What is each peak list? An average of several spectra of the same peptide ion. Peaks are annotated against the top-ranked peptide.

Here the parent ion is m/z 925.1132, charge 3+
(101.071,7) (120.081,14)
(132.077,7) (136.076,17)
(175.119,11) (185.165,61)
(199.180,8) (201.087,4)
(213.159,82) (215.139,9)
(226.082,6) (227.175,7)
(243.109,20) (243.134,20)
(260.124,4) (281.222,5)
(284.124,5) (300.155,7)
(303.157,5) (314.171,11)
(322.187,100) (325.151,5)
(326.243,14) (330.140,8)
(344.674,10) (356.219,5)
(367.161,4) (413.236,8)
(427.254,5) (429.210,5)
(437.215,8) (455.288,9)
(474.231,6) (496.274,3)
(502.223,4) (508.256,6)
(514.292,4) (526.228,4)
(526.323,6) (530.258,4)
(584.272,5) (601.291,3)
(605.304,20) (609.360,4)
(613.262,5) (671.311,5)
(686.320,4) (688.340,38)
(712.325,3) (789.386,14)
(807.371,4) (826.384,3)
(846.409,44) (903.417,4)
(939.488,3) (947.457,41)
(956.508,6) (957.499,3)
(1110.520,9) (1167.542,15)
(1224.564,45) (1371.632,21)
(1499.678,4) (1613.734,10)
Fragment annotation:
immonium Q: 101.071
immonium F: 120.081
immonium Y: 136.076
y1: 175.119
a2: 185.165
int LI-CO: 199.180
int EA: 201.087
b2: 213.159
int IE-CO: 215.139
int LI: 227.175
int NQ: 243.109
int IE: 243.134
int ATS: 260.124
int PAD: 284.124
y5 2+: 303.157
int IEA: 314.171
y2: 322.187
b3: 326.243
int SNQ: 330.140
int LIE: 356.219
int LIEA: 427.254
int SNQV: 429.210
y3: 437.215
b4: 455.288
y4: 508.256
b5: 526.323
y5: 605.304
b6-H2O: 609.360
b9-NH3: 939.488
b9: 956.508
b9 M+1: 957.499
Possible identities:
1) VLIEATSNQVNQFGGYTGMT[Carbamidomethyl]PADFR | highly likely
Molecular formula: C121H185N33O40S | Calculated monoisotopic mass: 2772.3177 Da | Protein: D-tagatose-1,6-bisphosphate aldolase subunit GatZ (gatZ, P0C8J8) | Location: 41-65 | Organism: Escherichia coli

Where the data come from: The specimen is from Escherichia coli. Which fragmentation method? HCD.